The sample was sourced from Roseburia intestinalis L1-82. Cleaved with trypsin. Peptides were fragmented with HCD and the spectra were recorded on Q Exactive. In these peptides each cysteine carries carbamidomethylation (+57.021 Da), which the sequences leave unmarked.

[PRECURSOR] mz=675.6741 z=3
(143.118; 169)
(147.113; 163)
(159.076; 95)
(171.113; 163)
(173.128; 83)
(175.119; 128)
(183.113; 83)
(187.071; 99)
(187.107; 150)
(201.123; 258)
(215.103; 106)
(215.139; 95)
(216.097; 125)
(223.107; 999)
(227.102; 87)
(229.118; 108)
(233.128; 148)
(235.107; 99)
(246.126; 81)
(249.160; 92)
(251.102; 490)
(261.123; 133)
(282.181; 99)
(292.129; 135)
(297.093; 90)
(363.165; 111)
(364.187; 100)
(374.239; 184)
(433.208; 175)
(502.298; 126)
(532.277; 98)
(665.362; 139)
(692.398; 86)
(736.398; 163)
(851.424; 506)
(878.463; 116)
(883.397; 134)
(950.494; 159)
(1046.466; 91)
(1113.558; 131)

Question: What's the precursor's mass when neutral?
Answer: 2024.000 Da, from (m/z − 1.00728) × 3.

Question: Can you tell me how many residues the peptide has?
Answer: Peptide length = 17 residues.

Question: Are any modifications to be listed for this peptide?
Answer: None to report.

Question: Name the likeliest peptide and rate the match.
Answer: SYISVFSQYVDAYQNIK
Est. probability: 99%
Next best: none close

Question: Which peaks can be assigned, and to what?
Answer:
m/z 147.113: y1
m/z 159.076: DA-28 internal
m/z 173.128: IS-28 internal
m/z 183.113: IS-18 internal
m/z 187.071: DA internal
m/z 187.107: SV internal
m/z 201.123: IS internal
m/z 215.103: VD internal
m/z 216.097: SQ internal
m/z 223.107: a2
m/z 235.107: FS internal
m/z 251.102: b2
m/z 292.129: QY internal
m/z 363.165: FSQ internal
m/z 364.187: b3
m/z 374.239: y3
m/z 433.208: b4-18
m/z 502.298: y4
m/z 532.277: b5-18
m/z 665.362: y5
m/z 736.398: y6
m/z 851.424: y7
m/z 950.494: y8
m/z 1113.558: y9

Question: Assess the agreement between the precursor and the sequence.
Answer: From the calculated m/z, 675.6703, an error of +5.6 ppm follows.

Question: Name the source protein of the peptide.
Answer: SH3 domain protein (RIL182_01722, C7GCC0), residues 127 to 143.

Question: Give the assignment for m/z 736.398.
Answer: The peak at m/z 736.398 comes from y6, that is, the last 6 residues (AYQNIK), charge 1+.